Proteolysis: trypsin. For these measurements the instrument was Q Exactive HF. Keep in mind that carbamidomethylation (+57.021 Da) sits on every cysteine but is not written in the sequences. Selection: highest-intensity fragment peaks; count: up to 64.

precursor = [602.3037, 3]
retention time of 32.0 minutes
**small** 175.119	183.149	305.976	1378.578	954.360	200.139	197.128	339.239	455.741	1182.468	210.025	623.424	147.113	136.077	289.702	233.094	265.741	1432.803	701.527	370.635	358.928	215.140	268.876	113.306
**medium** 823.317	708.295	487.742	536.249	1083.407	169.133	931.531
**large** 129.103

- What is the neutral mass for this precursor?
  Using (m/z − 1.00728) × 3, the mass is 1803.889 Da.

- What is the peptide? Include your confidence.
  KVAKPVVEMDGDEMTR
Match probability: 99%
Not ruled out: nothing close

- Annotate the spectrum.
  823.317 y7; 708.295 y6; 536.249 y4; 1083.407 y9; 175.119 y1; 1378.578 y12; 954.360 y8; 1182.468 y10; 623.424 b6

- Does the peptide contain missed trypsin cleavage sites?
  1, C-terminal to K1.